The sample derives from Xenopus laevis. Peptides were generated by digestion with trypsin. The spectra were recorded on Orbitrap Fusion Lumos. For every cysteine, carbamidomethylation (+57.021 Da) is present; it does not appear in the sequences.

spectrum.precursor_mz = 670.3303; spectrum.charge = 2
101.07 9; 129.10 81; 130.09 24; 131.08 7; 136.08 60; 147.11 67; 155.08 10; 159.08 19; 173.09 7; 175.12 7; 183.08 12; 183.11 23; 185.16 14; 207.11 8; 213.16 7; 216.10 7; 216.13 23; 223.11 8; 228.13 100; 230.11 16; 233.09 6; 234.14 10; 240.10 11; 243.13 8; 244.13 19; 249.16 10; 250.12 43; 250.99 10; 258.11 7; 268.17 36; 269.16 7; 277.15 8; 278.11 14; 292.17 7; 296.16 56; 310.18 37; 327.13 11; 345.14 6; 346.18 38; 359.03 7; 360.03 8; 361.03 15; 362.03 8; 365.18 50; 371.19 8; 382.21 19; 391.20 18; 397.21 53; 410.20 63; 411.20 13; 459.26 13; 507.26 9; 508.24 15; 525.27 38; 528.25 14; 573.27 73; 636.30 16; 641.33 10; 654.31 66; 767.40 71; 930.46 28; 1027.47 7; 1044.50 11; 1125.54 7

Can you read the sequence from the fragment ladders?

Precursor m/z 670.3303 at 2+ works out to 1338.646 Da neutral mass.

In the y series, reading runs from the C-terminus and begins at water plus a proton (19.018):
y1 147.11: +128.09 = K
y2 310.18: +163.07 = Y
y3 397.21: +87.03 = S
y4 525.27: +128.06 = Q
y5 654.31: +129.04 = E
y6 767.40: +113.09 = L/I
y7 930.46: +163.06 = Y
y8 1044.50: +114.04 = N
Step from the final y ion to the whole peptide (MH+): 295.15 = an unassigned stretch

Take a proton (1.007) as the start and read the b series from the N-terminus:
b(n) 183.08: +182.07 = an unassigned stretch
b(n) 296.16: +113.08 = L/I
b(n) 410.20: +114.04 = N
b(n) 573.27: +163.07 = Y

Result: [182.07]LNYLEQSYK, incomplete where a mass is shown. Leu and Ile weigh the same, so both are written L.

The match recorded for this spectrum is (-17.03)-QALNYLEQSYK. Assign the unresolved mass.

182.07: (-17.03)-QA, 182.069 by calculation
Calculated mass 1338.646 Da; observed 1338.646 Da.

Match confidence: 99%
Interpreted peaks: {"147.11": "y1", "310.18": "y2", "397.21": "y3", "525.27": "y4", "654.31": "y5", "767.40": "y6", "930.46": "y7", "1044.50": "y8", "183.08": "b2", "296.16": "b3", "410.20": "b4", "573.27": "b5", "129.10": "y1-18", "130.09": "y1-17", "292.17": "y2-18", "507.26": "y4-18", "508.24": "y4-17", "636.30": "y5-18", "1027.47": "y8-17", "155.08": "a2", "268.17": "a3", "382.21": "a4", "216.10": "internal QS", "228.13": "internal LN", "230.11": "internal EQ-28", "240.10": "internal EQ-18", "243.13": "internal LE", "249.16": "internal YL-28", "250.12": "internal NY-28", "258.11": "internal EQ", "277.15": "internal YL", "278.11": "internal NY", "327.13": "internal EQS-18", "345.14": "internal EQS", "371.19": "internal LEQ", "391.20": "internal LNY", "101.07": "imm Q", "136.08": "imm Y"}